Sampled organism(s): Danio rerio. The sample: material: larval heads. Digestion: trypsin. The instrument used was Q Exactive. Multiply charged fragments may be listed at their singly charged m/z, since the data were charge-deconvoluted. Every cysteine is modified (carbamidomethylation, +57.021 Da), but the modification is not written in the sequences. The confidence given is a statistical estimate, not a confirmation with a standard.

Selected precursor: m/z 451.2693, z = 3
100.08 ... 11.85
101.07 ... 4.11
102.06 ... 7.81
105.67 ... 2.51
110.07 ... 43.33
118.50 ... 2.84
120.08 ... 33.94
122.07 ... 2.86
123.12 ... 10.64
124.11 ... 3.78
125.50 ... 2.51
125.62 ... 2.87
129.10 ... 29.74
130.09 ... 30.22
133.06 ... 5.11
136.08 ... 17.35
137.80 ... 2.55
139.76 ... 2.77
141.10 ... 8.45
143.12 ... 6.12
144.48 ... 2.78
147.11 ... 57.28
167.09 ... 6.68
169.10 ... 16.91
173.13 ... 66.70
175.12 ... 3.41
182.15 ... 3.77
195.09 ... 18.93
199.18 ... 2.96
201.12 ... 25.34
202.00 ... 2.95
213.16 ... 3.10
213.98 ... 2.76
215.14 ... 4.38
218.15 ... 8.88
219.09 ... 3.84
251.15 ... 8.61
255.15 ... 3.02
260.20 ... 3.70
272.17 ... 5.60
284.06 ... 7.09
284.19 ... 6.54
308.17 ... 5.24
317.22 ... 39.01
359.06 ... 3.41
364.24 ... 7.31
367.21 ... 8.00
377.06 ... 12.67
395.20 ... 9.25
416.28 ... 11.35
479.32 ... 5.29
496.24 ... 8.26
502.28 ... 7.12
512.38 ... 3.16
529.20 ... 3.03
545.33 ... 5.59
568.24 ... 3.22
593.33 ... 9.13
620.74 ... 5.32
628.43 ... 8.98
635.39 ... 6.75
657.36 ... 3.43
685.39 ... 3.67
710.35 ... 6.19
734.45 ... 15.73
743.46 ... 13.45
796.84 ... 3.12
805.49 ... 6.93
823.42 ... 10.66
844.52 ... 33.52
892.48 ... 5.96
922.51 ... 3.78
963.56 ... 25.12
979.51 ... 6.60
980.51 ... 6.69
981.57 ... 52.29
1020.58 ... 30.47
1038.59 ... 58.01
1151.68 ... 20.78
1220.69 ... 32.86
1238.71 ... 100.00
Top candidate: ISLGHTDVLVGIK 99%
Modified residues: none | Monoisotopic mass: 1350.7871 Da | Mass error: -0.8 ppm | Share of listed intensity explained: 67% | Bond coverage: 12 of 12 | From protein: Exosome component 7 (exosc7, Q561W8) | Location: 51-63 | Taxon: Danio rerio | Measured neutral mass: 1350.786 Da | Order not fixed by the main ion series: none
Assignments:
* 110.07 = H immonium
* 129.10 = y(1)-H2O
* 130.09 = y(1)-NH3
* 147.11 = y(1)
* 167.09 = internal-GH-CO
* 173.13 = a(2)
* 195.09 = internal-GH
* 201.12 = b(2)
* 213.16 = internal-VL
* 260.20 = y(2)
* 308.17 = internal-LGH
* 317.22 = y(3)
* 395.20 = internal-SLGH
* 416.28 = y(4)
* 628.43 = y(6)
* 743.46 = y(7)
* 823.42 = b(8)
* 844.52 = y(8)
* 963.56 = y(9)-H2O
* 981.57 = y(9)
* 1020.58 = y(10)-H2O
* 1038.59 = y(10)
* 1151.68 = y(11)
* 1220.69 = y(12)-H2O
* 1238.71 = y(12)